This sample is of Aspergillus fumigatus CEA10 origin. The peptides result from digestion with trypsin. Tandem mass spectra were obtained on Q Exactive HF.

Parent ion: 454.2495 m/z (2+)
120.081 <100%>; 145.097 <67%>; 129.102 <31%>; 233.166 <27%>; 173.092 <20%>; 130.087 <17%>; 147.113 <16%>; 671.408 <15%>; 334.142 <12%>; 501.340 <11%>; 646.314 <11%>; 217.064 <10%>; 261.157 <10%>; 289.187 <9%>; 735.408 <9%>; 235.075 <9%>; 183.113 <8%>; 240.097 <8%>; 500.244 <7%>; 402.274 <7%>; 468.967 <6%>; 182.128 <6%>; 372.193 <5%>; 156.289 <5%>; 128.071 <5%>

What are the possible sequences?
1. TASM(ox)VLAAK: near certain

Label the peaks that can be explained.
129.102 y1-H2O
130.087 y1-NH3
145.097 a2
147.113 y1
173.092 b2
289.187 y3
334.142 int. SM(ox)V
402.274 y4
501.340 y5
671.408 y7-CH4SO
735.408 y7

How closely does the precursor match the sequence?
Theoretical m/z = 454.2495, thus error = 0.0 ppm.

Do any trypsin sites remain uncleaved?
It has none.

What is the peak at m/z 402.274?
The ion at m/z 402.274 is y4, corresponding to the last 4 residues (LAAK), charge 1+.

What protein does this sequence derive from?
Plasma membrane ATPase (KXV57_006029, A0A8H4IC35), residues 347 to 355.